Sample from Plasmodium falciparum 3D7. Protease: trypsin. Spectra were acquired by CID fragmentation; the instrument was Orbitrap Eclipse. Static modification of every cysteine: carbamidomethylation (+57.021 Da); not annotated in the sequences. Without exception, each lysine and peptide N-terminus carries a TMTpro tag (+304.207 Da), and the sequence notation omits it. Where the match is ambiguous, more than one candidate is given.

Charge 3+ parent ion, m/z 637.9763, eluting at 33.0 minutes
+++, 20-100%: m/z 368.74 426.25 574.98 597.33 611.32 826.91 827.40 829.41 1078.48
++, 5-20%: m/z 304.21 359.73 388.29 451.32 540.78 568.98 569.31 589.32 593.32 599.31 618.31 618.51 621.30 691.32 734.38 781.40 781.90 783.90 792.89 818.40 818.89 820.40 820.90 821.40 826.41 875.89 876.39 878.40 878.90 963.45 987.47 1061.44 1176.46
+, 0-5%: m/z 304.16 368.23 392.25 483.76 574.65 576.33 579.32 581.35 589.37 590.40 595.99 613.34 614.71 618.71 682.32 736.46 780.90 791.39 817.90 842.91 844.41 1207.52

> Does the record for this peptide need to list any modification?
Yes, report phosphorylation on S3.

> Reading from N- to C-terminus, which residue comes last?
K = lysine.

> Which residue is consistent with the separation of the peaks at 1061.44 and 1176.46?
The peaks are 115.02 apart, matching aspartate (D) with residue mass 115.03.

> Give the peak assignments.
451.32 -> y1 +K | 304.21 -> y2^2 +R | 736.46 -> y3 +E | 368.74 -> y3^2 | 426.25 -> y4^2 +D | 483.76 -> y5^2 +D | 540.78 -> y6^2 +N | 597.33 -> y7^2 +I | 392.25 -> b1 +S | 1061.44 -> b6 | 1176.46 -> b7 +D | 590.40 -> y2-NH3 | 359.73 -> y3-H2O^2 | 621.30 -> b3-H3PO4 | 734.38 -> b4-H3PO4 | 963.45 -> b6-H3PO4 | 1078.48 -> b7-H3PO4 | 1207.52 -> b8-H3PO4 | 682.32 -> b9-H3PO4^2

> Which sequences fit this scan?
SCS[+79.9663]INDDERK (90%); alternatively S[+79.9663]CSINDDERK (10%)

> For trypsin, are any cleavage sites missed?
Yes; the enzyme missed 1, after R9.

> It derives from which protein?
Rhomboid-like protease (PF3D7_0506900, Q8I433), residues 180 to 189.